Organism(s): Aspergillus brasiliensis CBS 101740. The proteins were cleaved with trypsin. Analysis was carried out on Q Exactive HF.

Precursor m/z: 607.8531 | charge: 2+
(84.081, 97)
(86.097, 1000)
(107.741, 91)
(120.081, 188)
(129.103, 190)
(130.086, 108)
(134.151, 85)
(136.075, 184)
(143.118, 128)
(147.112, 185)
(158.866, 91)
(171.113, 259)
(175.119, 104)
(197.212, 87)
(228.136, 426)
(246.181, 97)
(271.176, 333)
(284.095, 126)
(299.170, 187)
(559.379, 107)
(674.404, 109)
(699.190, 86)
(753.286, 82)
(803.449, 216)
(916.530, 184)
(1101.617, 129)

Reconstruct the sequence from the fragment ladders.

Precursor neutral mass is 1213.692 Da (m/z 607.8531, charge state 2+).

Reading the y ions from the C-terminus, with water plus a proton (19.018) as the start:
y1 147.112: +128.094 = K
y2 246.181: +99.069 = V
y? 559.379: +313.198 = an unassigned stretch
y? 674.404: +115.025 = D
y? 803.449: +129.045 = E
y? 916.530: +113.081 = L/I
y? 1101.617: +185.087 = a gap consistent with A + N, or G + Q
Step from the last y ion to MH+: 113.08 = L/I

From the N-terminus, the b series, with one proton (1.007) as its origin:
b2 171.113: +170.106 = a gap consistent with A + V, or G + L/I
b3 228.136: +57.023 = G
b4 299.170: +71.034 = A

From b 171.113, y 1101.617 and the neutral mass: 57.02 = G

Together the steps give LGGALED<313.198>VK, with each open stretch written as its mass. Mass does not tell L from I, so L stands for either.

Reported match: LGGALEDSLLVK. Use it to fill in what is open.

313.198 = SLL (calculated 313.200)
Whole peptide: calculated 1213.692 Da, measured 1213.692.

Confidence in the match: very high, 99%
Identified fragments:
  147.11 y1
  246.18 y2
  559.38 y5
  674.40 y6
  803.45 y7
  916.53 y8
  1101.62 y11
  171.11 b2
  228.14 b3
  299.17 b4
  129.10 y1-H2O
  130.09 y1-NH3
  143.12 a2
  271.18 a4
  84.08 Imm-K-NH3
  86.10 Imm-L/I